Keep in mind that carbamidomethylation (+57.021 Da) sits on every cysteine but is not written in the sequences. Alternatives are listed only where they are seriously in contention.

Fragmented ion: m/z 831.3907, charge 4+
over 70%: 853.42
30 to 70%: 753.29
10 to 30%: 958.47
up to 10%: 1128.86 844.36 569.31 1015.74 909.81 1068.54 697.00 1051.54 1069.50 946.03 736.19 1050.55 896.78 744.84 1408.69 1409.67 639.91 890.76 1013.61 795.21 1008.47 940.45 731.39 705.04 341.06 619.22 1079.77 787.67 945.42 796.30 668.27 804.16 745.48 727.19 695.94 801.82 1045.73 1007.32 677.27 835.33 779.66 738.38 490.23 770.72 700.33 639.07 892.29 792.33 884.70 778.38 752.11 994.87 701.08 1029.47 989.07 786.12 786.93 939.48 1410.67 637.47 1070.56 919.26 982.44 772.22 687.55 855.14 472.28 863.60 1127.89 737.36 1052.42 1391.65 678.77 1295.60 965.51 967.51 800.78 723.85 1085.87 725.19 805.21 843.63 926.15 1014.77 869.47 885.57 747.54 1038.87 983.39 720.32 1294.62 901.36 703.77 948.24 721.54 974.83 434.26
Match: TALGFFTDNTPENPLPTSYQVHSHSM(+15.99)KASE (prob. 98%)
Mods: oxidation on M26
What each peak is:
569.31	y15^3
668.27	y6
753.29	b14^2
844.36	y15-H2O^2 or y15-NH3^2
909.81	y16^2
1050.55	b10-H2O
1051.54	b10-NH3
1052.42	b10-NH3 iso1
1068.54	b10
1069.50	b10 iso1
1079.77	y19^2
1128.86	y10
1408.69	b13
1409.67	b13 iso1

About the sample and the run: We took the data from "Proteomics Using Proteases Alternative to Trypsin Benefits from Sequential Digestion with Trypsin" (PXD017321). The biological material was derived from Schizosaccharomyces pombe OY26. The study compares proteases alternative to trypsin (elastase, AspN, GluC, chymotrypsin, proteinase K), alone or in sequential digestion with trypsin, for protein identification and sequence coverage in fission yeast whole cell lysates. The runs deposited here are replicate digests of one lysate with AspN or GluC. Conditions of this sample: strain: oy26; material: whole cell lysate; extract: in-gel digest with GluC. enzyme=Glu-C. Data were collected with CID fragmentation on LTQ Orbitrap Elite. Low-resolution MS/MS; allow 0.5 m/z on fragment masses.